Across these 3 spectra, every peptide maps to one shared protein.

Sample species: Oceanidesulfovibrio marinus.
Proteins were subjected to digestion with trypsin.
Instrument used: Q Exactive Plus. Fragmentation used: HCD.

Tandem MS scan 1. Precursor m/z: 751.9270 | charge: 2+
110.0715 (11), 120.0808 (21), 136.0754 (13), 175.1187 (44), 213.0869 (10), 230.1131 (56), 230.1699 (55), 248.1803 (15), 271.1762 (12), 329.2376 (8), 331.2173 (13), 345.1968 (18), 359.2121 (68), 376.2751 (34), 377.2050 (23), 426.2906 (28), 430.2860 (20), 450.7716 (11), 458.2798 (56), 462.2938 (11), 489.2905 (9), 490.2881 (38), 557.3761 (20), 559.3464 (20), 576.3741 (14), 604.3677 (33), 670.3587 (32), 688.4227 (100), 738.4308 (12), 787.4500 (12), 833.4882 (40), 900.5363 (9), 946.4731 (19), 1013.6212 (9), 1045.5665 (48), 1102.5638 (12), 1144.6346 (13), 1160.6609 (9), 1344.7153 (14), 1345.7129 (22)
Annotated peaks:
y1 +R 175.1187
y5 557.3761
y7 +FE 833.4882
y9 +PD 1045.5665
y10 +V 1144.6346
b1 +[TMT6plex]-E 359.2121
b2 +V 458.2798
b4 +PD 670.3587
b6 +FE 946.4731
b8 +VG 1102.5638
y2-NH3 271.1762
a1 331.2173
a2 430.2860
internal PD 213.0869
immonium F 120.0808
tag ion 230.1699
Sequence: [TMT6plex]-EVPDFEVGLLR
Estimated probability: 0.99
Next best: n/a

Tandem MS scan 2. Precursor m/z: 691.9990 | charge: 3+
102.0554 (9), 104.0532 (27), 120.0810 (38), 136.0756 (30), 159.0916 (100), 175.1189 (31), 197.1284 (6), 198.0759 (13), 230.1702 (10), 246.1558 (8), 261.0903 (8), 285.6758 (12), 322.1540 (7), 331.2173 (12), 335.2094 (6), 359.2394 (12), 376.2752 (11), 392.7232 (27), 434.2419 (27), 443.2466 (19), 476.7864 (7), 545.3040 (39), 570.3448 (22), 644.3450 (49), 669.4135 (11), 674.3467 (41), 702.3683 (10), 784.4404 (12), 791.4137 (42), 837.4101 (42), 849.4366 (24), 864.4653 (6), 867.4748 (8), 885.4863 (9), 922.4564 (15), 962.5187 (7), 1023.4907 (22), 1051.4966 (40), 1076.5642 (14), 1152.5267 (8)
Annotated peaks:
y1 +R 175.1189
y2 +A 246.1558
y3 +L 359.2394
y5 +GE 545.3040
y6 +E 674.3467
y7 +Y 837.4101
y8 +W 1023.4907
y9 +E 1152.5267
b1 +[TMT6plex]-T 331.2173
b4 +PTD 644.3450
b5 +F 791.4137
b6 +M 922.4564
b7 +E 1051.4966
internal ME 261.0903
immonium E 102.0554
immonium M 104.0532
immonium F 120.0810
immonium Y 136.0756
immonium W 159.0916
tag ion 230.1702
Sequence: [TMT6plex]-TPTDFMEWYEGELAR
Estimated probability: 0.99
Next best: n/a

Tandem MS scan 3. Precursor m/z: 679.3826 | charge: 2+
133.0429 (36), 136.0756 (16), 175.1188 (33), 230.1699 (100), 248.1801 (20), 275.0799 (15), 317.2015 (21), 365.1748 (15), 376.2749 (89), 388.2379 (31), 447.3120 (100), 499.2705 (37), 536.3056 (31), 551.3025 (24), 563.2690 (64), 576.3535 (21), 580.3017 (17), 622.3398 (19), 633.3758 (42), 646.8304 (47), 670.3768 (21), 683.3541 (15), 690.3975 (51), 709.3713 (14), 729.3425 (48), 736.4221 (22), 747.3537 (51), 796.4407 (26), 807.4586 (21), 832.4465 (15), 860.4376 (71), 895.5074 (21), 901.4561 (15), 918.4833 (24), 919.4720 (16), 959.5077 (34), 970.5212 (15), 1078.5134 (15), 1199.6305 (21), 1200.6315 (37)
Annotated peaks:
y1 +K[TMT6plex] 376.2749
y2 +C[Carbamidomethyl] 536.3056
y4 +SI 736.4221
y5 +A 807.4586
y6 +Y 970.5212
b1 +[TMT6plex]-S 317.2015
b2 +A 388.2379
b3 +Y 551.3025
b4 +A 622.3398
b5 +S 709.3713
precursor-H2O^2 670.3768
immonium C(cam) 133.0429
immonium Y 136.0756
tag ion 230.1699
Sequence: [TMT6plex]-SAYASIC[Carbamidomethyl]K[TMT6plex]
Estimated probability: 0.99
Next best: n/a
Apparently also in the isolation window: [TMT6plex]-M[Oxidation]ADPSIVC[Carbamidomethyl]GGNGGEAK[TMT6plex] (3+), giving y2 447.3120, b3 563.2690, y3 576.3535, y4 633.3758, y5 690.3975, b5 747.3537, b6 860.4376, y8 918.4833, b7 959.5077, y9 1078.5134

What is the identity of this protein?
Phosphoenolpyruvate synthase (DQK91_06945, A0A6P1ZK04).

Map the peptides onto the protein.
SAYASICK (195-202), EVPDFEVGLLR (620-630), TPTDFMEWYEGELAR (1117-1131).

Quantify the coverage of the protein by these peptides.
Out of 1201 residues, 34; that is 3%.